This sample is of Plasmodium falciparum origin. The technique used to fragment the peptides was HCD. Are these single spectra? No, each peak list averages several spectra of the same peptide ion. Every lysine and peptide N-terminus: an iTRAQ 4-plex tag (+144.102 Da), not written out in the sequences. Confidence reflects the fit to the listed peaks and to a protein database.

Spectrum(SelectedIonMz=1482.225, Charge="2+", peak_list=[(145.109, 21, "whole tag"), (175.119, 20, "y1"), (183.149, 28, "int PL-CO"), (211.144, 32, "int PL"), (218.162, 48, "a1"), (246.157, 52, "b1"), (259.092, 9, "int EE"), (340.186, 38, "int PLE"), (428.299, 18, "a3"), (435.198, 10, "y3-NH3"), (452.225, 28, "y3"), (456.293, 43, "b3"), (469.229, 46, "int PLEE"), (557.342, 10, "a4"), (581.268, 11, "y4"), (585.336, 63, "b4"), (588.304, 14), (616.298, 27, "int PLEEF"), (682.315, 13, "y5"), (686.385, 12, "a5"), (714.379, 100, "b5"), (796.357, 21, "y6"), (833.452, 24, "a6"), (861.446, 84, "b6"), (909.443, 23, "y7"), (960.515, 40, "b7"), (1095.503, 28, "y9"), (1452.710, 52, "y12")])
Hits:
* TPLEEFVTSESFPLFGEINTENYR: 0.99
Modified residues: only the fixed ones
Molecular formula: C132[13C]3H199N30[15N]O44
Theoretical neutral mass: 2962.4358 Da
Explained intensity: 98%
Cleavages seen: 14 of 23